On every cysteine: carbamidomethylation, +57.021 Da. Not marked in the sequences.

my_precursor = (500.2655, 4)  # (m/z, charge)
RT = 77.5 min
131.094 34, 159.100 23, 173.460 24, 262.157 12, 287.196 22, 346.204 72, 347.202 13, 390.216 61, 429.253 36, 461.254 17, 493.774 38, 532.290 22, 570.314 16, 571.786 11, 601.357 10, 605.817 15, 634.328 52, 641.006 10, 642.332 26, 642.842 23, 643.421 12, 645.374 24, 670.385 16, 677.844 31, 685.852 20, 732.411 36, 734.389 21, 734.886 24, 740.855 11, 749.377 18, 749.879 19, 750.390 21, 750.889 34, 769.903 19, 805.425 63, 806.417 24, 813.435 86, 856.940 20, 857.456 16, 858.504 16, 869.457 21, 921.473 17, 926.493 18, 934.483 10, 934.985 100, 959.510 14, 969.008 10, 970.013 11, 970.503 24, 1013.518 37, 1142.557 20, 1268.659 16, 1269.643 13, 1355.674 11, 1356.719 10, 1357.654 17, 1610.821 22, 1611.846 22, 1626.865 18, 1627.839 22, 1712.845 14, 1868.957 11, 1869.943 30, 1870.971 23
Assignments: 131.094 is z1 +K | 287.196 is z2 +R | 429.253 is z8²⁺ | 493.774 is z9²⁺ +E | 605.817 is z11²⁺ +SH | 634.328 is z12²⁺ +G | 677.844 is z13²⁺ +S | 734.389 is z14²⁺ +L | 769.903 is z15²⁺ +A | 805.425 is z16²⁺ +A | 869.457 is z17²⁺ +Q | 262.157 is c2 +ML | 390.216 is c3 +Q | 461.254 is c4 +A | 532.290 is c5 +A | 645.374 is c6 +L | 732.411 is c7 +S | 1013.518 is c10 +GSH | 1142.557 is c11 +E | 571.786 is c11²⁺ | 1357.654 is c14 +ASG | 1712.845 is c17 +EIL | 856.940 is c17²⁺ | 1868.957 is c18 +R | 934.985 is c18²⁺ | 858.504 is z8+H | 1268.659 is z12+H | 734.886 is z14²⁺+i
Best hit: MLQAALSGSHEASGEILRK 99%
Formula: C84H144N26O28S; Monoisotopic mass: 1997.0364 Da; Precursor error: -1.8 ppm; Explained intensity: 51%; Bonds covered: 12 of 18; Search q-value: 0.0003; Protein: Elongator complex protein 1 (Elp1, Q7TT37); Protein's organism: Mus musculus; Order not fixed by the main ion series: M1-L2, S9-H10, A12-G14, E15-L17

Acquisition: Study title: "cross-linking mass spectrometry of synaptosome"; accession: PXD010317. The sample is from Mus musculus. Peptides were generated by digestion with trypsin. Spectra were recorded on LTQ Orbitrap Elite using ETD fragmentation.